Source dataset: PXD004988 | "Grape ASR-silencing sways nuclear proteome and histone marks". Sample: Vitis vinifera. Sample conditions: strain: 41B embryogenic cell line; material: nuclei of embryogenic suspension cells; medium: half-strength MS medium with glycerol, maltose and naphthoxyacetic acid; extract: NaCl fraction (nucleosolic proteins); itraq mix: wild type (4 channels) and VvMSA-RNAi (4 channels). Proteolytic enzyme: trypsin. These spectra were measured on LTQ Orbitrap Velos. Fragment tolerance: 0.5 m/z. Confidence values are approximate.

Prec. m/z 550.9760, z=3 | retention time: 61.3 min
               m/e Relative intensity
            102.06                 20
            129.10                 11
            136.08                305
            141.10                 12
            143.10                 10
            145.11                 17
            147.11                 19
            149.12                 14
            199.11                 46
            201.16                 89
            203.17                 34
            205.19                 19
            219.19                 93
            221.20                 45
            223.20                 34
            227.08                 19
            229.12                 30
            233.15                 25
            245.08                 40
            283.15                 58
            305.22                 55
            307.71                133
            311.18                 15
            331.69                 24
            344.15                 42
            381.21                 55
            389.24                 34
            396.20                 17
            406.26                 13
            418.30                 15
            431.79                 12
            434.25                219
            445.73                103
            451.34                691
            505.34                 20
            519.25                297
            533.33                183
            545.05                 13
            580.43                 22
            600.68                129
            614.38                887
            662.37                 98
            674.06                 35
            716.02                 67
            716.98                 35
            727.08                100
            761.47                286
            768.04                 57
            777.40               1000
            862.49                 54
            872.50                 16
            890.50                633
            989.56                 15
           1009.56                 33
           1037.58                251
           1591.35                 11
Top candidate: [+304.2054]-EVEDLFYK[+304.2054]
Confidence: secure
Modified residues: an iTRAQ 8-plex tag on the N-terminus and an iTRAQ 8-plex tag on K8
Chemical formula: C63[13C]14H119N15[15N]2O22
Error: -3.9 ppm
Matched intensity: 82%
Backbone bonds with an ion: 7 of 7
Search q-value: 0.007
Measured neutral mass: 1649.906 Da
Order not fixed by the main ion series: none
Assigned peaks: y1 451.34; y2 614.38; y2(2+) 307.71; y3 761.47; y3(2+) 381.21; y5 989.56; b1 434.25; b2 533.33; b3 662.37; b3(2+) 331.69; b4 777.40; b4(2+) 389.24; b5 890.50; b5(2+) 445.73; b6 1037.58; b6(2+) 519.25; a5 862.49; a6 1009.56; b7(2+) or y7-H2O(2+) 600.68; Imm-Y 136.08